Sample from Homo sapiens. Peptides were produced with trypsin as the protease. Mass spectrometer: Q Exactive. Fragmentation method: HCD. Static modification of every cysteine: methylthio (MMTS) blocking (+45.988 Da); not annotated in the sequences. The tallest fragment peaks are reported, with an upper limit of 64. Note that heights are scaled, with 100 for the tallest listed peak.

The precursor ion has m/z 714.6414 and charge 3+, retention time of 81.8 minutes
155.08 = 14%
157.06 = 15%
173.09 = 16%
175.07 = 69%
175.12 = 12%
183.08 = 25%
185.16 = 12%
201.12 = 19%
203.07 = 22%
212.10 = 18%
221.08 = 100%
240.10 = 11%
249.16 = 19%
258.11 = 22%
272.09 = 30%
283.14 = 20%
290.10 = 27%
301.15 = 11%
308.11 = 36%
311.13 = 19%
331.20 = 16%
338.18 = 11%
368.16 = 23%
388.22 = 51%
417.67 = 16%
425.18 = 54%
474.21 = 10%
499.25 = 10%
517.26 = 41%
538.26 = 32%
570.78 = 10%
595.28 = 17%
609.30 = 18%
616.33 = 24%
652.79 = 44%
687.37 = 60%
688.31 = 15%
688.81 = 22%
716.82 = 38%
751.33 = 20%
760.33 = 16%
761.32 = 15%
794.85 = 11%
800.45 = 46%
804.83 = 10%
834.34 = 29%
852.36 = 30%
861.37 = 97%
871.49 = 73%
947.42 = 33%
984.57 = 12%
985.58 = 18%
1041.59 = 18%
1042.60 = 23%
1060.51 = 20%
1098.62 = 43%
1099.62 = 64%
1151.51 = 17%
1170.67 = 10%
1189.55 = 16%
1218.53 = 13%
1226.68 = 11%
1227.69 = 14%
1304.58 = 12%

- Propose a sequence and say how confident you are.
  LSHEDDHILEDAGSSDISSD - confident

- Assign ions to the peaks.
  {"221.08": "y2", "308.11": "y3", "201.12": "b2", "338.18": "b3", "834.34": "b7", "417.67": "b7^2+", "947.42": "b8", "474.21": "b8^2+", "1060.51": "b9", "1189.55": "b10", "595.28": "b10^2+", "1304.58": "b11", "652.79": "b11^2+", "688.31": "b12^2+", "716.82": "b13^2+", "760.33": "b14^2+", "861.37": "b16^2+", "203.07": "y2-18", "290.10": "y3-18", "751.33": "b14-18^2+", "794.85": "b15-18^2+", "852.36": "b16-18^2+", "688.81": "b12^2+ isotope"}

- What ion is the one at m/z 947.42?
  m/z 947.42: b8, the first 8 residues (LSHEDDHI), charge 1+.

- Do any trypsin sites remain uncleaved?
  Count: 0.